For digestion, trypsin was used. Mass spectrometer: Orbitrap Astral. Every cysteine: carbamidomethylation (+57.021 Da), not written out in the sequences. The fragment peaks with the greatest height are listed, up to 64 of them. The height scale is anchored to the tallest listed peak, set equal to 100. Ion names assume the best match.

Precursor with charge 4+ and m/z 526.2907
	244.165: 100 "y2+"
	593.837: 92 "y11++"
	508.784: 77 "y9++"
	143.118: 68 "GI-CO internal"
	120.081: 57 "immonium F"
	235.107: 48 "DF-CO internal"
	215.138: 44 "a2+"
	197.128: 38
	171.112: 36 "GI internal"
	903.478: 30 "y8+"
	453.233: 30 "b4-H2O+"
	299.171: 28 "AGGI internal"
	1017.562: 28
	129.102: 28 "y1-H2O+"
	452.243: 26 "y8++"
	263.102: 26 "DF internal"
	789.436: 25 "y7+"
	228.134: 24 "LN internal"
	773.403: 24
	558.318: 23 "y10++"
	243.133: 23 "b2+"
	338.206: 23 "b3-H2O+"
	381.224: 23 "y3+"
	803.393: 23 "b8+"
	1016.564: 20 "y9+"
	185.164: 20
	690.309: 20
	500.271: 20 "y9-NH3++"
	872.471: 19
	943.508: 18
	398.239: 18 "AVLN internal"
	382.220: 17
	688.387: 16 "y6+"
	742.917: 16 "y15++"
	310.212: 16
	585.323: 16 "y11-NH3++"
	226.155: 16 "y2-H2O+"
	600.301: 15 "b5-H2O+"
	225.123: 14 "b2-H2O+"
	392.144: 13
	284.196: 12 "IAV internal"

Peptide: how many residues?
Residues: 20.

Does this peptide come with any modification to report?
No modifications to list.

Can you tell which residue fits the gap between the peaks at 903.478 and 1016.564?
Observed 113.086, residue mass 113.084, matched to leucine or isoleucine (L/I).

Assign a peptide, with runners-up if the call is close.
ELIDFAGGIAVLNTGHLHPK - 0.99

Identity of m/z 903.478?
Assignment for m/z 903.478: y8+, i.e. the last 8 residues (NTGHLHPK), charge 1+.

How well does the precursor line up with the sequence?
Error +0.8 ppm vs. calculated m/z 526.2903.

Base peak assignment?
The ion y2+ accounts for m/z 244.165: the last 2 residues (PK), charge 1+.

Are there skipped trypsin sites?
Missed sites: 0.